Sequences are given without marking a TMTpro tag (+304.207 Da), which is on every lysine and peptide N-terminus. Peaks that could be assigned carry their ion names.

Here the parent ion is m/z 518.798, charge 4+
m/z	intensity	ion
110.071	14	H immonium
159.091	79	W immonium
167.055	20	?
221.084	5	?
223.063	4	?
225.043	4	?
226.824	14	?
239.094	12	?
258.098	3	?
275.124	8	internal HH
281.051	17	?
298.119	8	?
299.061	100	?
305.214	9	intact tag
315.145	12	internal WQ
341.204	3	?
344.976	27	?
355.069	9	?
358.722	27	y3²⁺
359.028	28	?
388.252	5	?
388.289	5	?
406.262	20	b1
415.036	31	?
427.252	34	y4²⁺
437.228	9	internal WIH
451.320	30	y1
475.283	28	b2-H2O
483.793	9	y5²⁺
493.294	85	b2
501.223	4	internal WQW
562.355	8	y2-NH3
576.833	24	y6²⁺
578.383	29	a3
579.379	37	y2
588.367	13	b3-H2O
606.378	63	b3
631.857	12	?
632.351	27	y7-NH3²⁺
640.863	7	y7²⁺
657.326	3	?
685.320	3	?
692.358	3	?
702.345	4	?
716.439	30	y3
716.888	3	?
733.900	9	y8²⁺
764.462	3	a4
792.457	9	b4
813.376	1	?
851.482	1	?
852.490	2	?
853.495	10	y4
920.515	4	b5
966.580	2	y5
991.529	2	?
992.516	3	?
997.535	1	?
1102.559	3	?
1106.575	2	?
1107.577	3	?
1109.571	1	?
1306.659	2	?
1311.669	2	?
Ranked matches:
  TSIWQWIHHQK (secure, 99%)
Modified residues: only the fixed ones
Calculated monoisotopic mass: 2071.1613 Da
Backbone bonds with an ion: 10 of 10
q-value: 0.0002
Stretches of unproven order: none

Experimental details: The sample was digested using trypsin. Instrument | Orbitrap Fusion Lumos.